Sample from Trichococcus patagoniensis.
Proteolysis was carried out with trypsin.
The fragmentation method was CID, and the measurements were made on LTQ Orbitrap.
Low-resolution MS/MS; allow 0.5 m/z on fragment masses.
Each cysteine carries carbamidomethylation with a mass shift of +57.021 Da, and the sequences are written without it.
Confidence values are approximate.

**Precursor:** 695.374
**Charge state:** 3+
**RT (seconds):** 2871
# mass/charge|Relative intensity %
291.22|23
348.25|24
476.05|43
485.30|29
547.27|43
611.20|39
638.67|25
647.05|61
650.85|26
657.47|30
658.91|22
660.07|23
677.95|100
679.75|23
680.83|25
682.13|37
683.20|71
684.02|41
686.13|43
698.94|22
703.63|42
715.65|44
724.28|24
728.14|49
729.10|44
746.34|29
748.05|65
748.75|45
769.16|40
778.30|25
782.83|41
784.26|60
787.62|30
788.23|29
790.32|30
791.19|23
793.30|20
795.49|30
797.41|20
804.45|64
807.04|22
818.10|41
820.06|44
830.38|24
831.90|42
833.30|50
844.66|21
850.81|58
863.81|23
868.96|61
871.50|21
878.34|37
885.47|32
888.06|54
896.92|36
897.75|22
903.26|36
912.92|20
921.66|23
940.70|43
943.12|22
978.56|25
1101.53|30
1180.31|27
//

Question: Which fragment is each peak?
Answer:
- 291.22: y3
- 348.25: y4
- 476.05: y6
- 547.27: y7
- 677.95: y8
- 650.85: y14 2+
- 793.30: y17 2+
- 878.34: y19 2+
- 943.12: y20 2+
- 978.56: y21 2+
- 683.20: b7
- 784.26: b8
- 1180.31: b12
- 647.05: b13 2+
- 703.63: b14 2+
- 769.16: b15 2+
- 833.30: b17 2+
- 868.96: b18 2+
- 940.70: b20 2+
- 660.07: y8-H2O
- 684.02: b7 13C

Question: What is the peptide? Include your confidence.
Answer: QAEAVLATEGPLLIMAGAGSGK (0.99)

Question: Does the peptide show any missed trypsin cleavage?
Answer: No site was missed.

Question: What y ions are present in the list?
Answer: y3, y4, y6, y7, y8, y14, y17, y19, y20 and y21.

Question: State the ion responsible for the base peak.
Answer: m/z 677.95 is y8: the last 8 residues (MAGAGSGK), charge 1+.

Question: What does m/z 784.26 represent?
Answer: Identity of m/z 784.26: b8 - the first 8 residues (QAEAVLAT), charge 1+.